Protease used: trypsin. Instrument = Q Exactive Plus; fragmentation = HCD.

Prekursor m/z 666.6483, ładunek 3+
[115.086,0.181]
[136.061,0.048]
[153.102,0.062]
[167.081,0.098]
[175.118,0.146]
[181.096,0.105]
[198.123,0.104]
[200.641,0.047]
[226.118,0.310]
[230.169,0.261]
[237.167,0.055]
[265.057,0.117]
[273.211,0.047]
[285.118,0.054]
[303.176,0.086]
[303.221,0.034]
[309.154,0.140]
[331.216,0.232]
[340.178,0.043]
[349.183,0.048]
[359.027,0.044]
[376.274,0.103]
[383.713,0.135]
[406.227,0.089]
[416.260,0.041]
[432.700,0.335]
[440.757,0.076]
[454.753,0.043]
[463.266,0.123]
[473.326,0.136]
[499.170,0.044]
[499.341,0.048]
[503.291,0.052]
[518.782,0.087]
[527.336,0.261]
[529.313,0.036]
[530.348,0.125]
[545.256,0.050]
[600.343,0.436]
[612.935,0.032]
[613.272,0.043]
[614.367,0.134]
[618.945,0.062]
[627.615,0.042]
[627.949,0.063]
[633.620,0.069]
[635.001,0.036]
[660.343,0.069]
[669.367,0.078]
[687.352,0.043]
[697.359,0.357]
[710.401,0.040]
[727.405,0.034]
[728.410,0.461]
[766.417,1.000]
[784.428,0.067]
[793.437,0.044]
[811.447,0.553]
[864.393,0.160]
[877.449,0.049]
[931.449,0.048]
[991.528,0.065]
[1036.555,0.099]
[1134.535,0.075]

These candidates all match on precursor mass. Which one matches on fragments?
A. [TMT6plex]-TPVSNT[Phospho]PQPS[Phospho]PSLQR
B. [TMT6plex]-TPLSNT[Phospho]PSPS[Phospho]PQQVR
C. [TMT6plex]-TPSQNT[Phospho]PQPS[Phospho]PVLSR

Option A: [TMT6plex]-TPVSNT[Phospho]PQPS[Phospho]PSLQR. Matched b and y ions per candidate: 13 for A, 2 for B and 2 for C.

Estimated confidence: firm, 99%
Explained peaks:
y1	175.118
y2	303.176
y3	416.260
y4	503.291
y5	600.343
y7	864.393
y7^2	432.700
y9^2	545.256
b1	331.216
b3	527.336
b4	614.367
b5	728.410
b8	1134.535
y6-98	669.367
y7-98	766.417
y7-98^2	383.713
y9-98	991.528
b5-18	710.401
b6-98	811.447
b8-98	1036.555
a1	303.221
a3	499.341
PQ-28 internal	198.123
PQ internal	226.118
PS[Phospho] internal	265.057
tag ion	230.169